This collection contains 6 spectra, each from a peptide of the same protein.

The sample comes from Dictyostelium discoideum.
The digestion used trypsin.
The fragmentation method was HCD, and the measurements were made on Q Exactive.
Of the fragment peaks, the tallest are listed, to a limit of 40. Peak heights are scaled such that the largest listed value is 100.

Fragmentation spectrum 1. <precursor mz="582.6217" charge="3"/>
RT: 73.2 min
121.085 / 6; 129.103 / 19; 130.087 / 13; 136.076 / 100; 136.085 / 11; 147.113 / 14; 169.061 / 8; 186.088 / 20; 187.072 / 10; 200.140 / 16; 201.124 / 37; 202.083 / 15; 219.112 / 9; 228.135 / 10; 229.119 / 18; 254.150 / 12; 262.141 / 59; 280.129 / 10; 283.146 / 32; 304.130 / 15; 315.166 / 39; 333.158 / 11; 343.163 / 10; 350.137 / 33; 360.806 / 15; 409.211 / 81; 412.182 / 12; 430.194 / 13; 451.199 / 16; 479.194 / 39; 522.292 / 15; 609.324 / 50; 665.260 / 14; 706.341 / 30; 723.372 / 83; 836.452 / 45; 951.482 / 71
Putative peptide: EGYFANIDINSLFDK
Certainty: 99%
Identified fragments: 129.103 y1-H2O, 130.087 y1-NH3, 136.076 imm Y, 147.113 y1, 169.061 b2-H2O, 186.088 int. AN, 187.072 b2, 200.140 int. NI-CO, 201.124 int. SL, 202.083 int. NS, 219.112 int. FA, 228.135 int. NI, 229.119 int. ID, 262.141 y2, 315.166 int. INS, 333.158 int. FAN, 343.163 int. NID, 350.137 b3, 409.211 y3, 430.194 int. DINS, 479.194 b4-H2O, 522.292 y4, 609.324 y5, 665.260 b6-NH3, 706.341 y6-NH3, 723.372 y6, 836.452 y7, 951.482 y8

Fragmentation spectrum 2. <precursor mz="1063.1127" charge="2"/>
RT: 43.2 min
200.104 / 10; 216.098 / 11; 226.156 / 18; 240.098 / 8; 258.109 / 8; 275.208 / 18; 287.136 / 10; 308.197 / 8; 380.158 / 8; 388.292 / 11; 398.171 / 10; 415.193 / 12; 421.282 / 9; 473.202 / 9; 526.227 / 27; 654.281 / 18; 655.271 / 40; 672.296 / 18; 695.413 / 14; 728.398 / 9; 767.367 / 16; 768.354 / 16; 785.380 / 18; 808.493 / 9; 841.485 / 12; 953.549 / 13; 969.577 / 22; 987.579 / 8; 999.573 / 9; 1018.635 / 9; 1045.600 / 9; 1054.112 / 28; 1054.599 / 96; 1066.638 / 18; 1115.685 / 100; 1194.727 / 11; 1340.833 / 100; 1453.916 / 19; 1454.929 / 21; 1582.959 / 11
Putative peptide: QASQQELPKPPILSGYLKK
Certainty: 99%
Identified fragments: 200.104 b2, 216.098 int. SQ, 226.156 int. PK, 240.098 int. QE-H2O, 258.109 int. QE, 275.208 y2, 287.136 b3, 308.197 int. PPI, 388.292 y3, 398.171 b4-NH3, 415.193 b4, 421.282 int. PPIL, 473.202 int. SQQE, 526.227 b5-NH3, 654.281 b6-H2O, 655.271 b6-NH3, 672.296 b6, 695.413 y6, 767.367 b7-H2O, 768.354 b7-NH3, 785.380 b7, 808.493 y7, 1018.635 y9, 1054.599 parent-NH3^2+, 1115.685 y10, 1340.833 y12, 1453.916 y13, 1454.929 y13 13C, 1582.959 y14

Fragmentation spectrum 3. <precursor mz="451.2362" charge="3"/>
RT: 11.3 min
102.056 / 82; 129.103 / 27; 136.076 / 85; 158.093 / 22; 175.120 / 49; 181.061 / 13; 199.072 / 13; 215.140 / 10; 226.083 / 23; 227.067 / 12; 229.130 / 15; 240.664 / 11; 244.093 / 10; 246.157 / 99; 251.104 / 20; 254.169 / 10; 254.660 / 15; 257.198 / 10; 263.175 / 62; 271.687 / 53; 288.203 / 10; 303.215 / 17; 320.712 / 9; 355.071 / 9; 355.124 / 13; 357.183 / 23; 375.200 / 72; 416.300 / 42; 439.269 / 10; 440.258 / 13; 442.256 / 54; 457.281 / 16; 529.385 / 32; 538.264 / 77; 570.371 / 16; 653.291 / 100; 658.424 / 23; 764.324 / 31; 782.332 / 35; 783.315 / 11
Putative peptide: KKAEIEDYEAR
Certainty: 99%
Identified fragments: 102.056 imm E, 129.103 b2^2+, 136.076 imm Y, 158.093 y1-NH3, 175.120 y1, 229.130 y2-NH3, 246.157 y2, 257.198 b2, 375.200 y3, 439.269 b4-H2O, 457.281 b4, 538.264 y4, 653.291 y5, 764.324 y6-H2O, 782.332 y6

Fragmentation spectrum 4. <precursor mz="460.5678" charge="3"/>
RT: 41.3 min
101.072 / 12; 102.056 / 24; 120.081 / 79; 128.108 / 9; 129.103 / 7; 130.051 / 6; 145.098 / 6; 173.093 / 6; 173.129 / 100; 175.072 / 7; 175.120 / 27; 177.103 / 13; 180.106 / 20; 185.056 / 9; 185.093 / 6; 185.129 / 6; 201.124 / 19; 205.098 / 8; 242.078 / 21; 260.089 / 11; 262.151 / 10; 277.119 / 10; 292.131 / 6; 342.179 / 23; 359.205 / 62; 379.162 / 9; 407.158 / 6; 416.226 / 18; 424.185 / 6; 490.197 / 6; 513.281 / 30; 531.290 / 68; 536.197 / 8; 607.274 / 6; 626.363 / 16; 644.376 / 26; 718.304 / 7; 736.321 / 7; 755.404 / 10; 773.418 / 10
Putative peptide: TVDSGFELATPSR
Certainty: 99%
Identified fragments: 102.056 imm E, 120.081 imm F, 145.098 int. AT-CO, 173.093 int. AT, 173.129 a2, 175.120 y1, 177.103 int. GF-CO, 180.106 y3^2+, 185.093 int. PS, 185.129 int. LA, 201.124 b2, 205.098 int. GF, 242.078 int. DSG-H2O, 260.089 int. DSG, 262.151 y2, 277.119 int. FE, 292.131 int. SGF, 342.179 y3-NH3, 359.205 y3, 407.158 int. DSGF, 513.281 y5-H2O, 531.290 y5, 607.274 b6, 626.363 y6-H2O, 644.376 y6, 718.304 b7-H2O, 736.321 b7, 755.404 y7-H2O, 773.418 y7

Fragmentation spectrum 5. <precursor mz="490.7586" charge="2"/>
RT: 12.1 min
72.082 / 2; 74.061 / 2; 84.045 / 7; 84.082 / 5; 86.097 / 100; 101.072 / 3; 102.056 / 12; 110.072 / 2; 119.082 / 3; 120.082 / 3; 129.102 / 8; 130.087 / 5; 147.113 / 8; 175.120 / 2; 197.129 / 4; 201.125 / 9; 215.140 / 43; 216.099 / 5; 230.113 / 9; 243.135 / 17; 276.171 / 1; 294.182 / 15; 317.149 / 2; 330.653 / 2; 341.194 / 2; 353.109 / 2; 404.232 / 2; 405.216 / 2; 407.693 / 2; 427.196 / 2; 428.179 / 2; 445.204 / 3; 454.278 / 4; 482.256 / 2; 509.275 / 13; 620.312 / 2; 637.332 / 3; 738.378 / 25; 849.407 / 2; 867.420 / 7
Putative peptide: LETQSQFK
Certainty: 99%
Identified fragments: 74.061 imm T, 84.045 imm E-H2O, 84.082 imm K-NH3, 86.097 imm L/I, 101.072 imm Q, 102.056 imm E, 120.082 imm F, 129.102 y1-H2O, 130.087 y1-NH3, 147.113 y1, 215.140 a2, 216.099 int. QS, 230.113 int. TQ, 243.135 b2, 276.171 y2-H2O, 294.182 y2, 404.232 y3-H2O, 405.216 y3-NH3, 445.204 int. TQSQ, 509.275 y4, 620.312 y5-NH3, 637.332 y5, 738.378 y6, 849.407 y7-H2O, 867.420 y7

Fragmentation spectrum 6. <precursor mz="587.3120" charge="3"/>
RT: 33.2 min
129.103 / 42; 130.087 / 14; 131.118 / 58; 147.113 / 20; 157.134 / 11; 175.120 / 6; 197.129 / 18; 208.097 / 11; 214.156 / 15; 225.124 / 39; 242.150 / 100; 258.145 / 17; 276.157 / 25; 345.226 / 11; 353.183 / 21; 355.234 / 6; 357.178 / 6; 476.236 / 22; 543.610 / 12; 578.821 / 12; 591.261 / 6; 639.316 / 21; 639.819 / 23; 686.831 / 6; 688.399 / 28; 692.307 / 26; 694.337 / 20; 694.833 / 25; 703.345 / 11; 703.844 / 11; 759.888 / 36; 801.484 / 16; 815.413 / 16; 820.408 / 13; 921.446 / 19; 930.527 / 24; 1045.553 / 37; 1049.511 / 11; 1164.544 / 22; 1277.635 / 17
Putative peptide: LQLQLDQTKTDAEEK
Certainty: 99%
Identified fragments: 129.103 y1-H2O, 130.087 y1-NH3, 147.113 y1, 214.156 a2, 225.124 b2-NH3, 242.150 b2, 258.145 y2-H2O, 276.157 y2, 355.234 b3, 357.178 int. QLD, 476.236 y4, 591.261 y5, 639.316 y11^2+, 639.819 y11^2+ 13C, 692.307 y6, 694.337 y12-H2O^2+, 694.833 y12-NH3^2+, 703.345 y12^2+, 703.844 y12^2+ 13C, 759.888 y13^2+, 815.413 y14-NH3^2+, 820.408 y7, 921.446 y8, 1049.511 y9, 1164.544 y10, 1277.635 y11

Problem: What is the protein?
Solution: PH domain-containing protein DDB_G0275795 (DDB_G0275795, Q1ZXL0).

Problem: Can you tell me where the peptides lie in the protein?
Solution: QASQQELPKPPILSGYLKK (115-133), TVDSGFELATPSR (180-192), LQLQLDQTKTDAEEK (518-532), KKAEIEDYEAR (543-553), LETQSQFK (698-705), EGYFANIDINSLFDK (772-786).

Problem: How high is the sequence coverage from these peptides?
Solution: The protein has 808 residues and they cover 81 of them (10%).